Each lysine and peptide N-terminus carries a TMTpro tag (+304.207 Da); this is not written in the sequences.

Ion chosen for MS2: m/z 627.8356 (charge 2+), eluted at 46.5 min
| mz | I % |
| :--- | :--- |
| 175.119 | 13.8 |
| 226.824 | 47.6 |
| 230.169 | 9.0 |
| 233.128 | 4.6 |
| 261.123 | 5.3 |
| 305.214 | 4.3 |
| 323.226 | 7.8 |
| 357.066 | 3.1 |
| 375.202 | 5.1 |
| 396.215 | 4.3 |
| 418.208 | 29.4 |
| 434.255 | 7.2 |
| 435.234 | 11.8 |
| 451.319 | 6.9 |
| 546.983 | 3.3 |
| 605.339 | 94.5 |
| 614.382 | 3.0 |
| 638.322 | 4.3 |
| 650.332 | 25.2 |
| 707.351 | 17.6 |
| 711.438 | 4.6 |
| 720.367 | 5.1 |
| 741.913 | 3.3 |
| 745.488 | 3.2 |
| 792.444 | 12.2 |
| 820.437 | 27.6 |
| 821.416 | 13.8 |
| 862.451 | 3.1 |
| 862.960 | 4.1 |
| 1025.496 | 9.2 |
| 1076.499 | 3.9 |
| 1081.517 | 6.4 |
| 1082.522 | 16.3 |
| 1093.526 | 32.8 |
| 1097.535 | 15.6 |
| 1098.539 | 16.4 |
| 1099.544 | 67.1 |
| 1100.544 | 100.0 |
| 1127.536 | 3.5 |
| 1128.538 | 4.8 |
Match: ETDGLPYR [0.99]
Molecular formula: C49[13C]7H88N12[15N]2O18; Precursor error: -0.8 ppm; Backbone bonds with an ion: 6 of 7; Observed mass: 1253.657 Da
Assignments:
y5 605.339
y3-NH3 418.208
b5 820.437
b3 650.332
b4 707.351
y1 175.119
y7 821.416
a5 792.444
y3 435.234
b1 434.255
y6 720.367
intact tag 305.214

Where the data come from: The digestion used trypsin. Instrument used: Orbitrap Fusion Lumos.